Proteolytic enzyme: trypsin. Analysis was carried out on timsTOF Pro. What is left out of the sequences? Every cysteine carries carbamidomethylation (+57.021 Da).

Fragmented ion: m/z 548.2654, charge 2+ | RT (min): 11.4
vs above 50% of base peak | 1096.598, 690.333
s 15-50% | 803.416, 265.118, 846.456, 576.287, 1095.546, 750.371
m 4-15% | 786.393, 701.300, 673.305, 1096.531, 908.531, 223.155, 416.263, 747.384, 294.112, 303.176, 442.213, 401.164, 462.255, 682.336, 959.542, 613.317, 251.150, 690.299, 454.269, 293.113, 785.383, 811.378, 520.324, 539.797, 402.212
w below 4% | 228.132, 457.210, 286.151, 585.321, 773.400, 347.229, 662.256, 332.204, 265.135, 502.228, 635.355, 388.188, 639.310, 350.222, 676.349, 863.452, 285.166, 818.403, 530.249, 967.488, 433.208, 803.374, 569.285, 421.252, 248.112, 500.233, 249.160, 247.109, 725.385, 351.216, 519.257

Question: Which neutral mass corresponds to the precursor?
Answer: Subtract 1.00728 from the m/z and multiply the result by 2: 1094.516 Da.

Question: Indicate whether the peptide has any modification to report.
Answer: No modification to report.

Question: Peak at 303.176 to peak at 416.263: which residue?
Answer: Subtraction gives 113.087, which matches the residue mass of leucine or isoleucine (L/I) (113.084).

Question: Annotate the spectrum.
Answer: y(2) = 303.18; y(3) = 416.26; y(4) = 576.29; y(5) = 690.33; y(6) = 803.42; y(6) 2+ = 402.21; b(2) = 293.11; y(2)-H2O = 285.17; y(2)-NH3 = 286.15; y(5)-NH3 = 673.31; y(6)-NH3 = 786.39; b(3)-H2O = 388.19; b(4)-H2O = 502.23; b(5)-H2O = 662.26; a(2) = 265.12

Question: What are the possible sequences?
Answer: EYLNCIQR
P(correct): 0.99
Probably co-isolated: HIVAVDDISK, charge 2, m/z 548.80; its peaks: b(2) = 251.15; y(3) = 347.23; b(4) = 421.25; y(4) = 462.26; b(5) = 520.32; y(6) = 676.35; y(7) = 747.38; b(7) = 750.37; y(8) = 846.46; y(9) = 959.54